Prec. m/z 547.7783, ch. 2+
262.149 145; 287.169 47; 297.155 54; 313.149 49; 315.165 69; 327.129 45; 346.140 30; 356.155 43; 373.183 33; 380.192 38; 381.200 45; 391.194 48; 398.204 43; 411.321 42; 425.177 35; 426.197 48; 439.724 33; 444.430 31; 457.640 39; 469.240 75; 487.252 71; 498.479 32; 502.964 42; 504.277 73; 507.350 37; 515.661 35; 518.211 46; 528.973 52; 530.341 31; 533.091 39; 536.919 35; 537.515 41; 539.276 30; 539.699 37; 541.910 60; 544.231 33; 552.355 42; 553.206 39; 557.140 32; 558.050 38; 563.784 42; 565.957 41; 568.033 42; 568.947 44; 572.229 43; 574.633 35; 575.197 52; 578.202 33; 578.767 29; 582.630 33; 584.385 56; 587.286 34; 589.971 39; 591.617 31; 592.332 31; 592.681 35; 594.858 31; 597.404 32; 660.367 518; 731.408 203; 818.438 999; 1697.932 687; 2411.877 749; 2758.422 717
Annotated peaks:
ion	m/z
y(2)	262.149
y(3)	391.194
y(4)	504.277
y(6)	660.367
y(7)	731.408
y(8)	818.438
y(3)-H2O	373.183
y(4)-NH3	487.252
b(3)-H2O	346.140
internal-SAGV	315.165
Proposed peptide: FESAGVIESR, probability 99%
Calculated monoisotopic mass: 1093.5404 Da | Error: +1.5 ppm | Explained intensity: 34% | Bond coverage: 6 of 9 | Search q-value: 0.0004 | Protein match: Global transcriptional regulator CodY (codY, Q18BE1)

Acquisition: The sample analysed here came from Clostridioides difficile 630. Experimental condition: strain: 630; method: 15N metabolic labelling; ZIC-HILIC fractionation; nanoLC FT-ICR MS/MS. Protein digestion was performed with trypsin.